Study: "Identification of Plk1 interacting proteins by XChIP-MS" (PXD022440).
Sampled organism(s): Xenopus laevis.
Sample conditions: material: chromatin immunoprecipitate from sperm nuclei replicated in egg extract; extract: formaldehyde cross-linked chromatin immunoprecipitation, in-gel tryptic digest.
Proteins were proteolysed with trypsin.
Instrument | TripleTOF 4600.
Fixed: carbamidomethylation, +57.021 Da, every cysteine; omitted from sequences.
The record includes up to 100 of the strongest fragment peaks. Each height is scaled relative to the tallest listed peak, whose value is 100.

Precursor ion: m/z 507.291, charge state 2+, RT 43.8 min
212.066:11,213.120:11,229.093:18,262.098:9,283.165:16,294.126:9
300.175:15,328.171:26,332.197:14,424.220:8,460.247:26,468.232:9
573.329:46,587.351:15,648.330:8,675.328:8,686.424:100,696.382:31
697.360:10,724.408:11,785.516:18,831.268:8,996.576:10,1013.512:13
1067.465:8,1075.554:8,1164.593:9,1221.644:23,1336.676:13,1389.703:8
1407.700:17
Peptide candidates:
1. NNVLLQNAK: near certain
Mods: none
Molecular formula: C43H76N14O14
Monoisotopic mass: 1012.5665 Da
Intensity explained: 42%
Backbone bonds with an ion: 5 of 8
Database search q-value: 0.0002
Protein: Proliferation-associated SNF2-like protein (XELAEV_18034801mg, A0A974HBG5)
Organism: Xenopus laevis
Assigned peaks:
212.066 → b2-NH3
229.093 → b2
332.197 → y3
424.220 → b4-NH3
460.247 → y4
573.329 → y5
686.424 → y6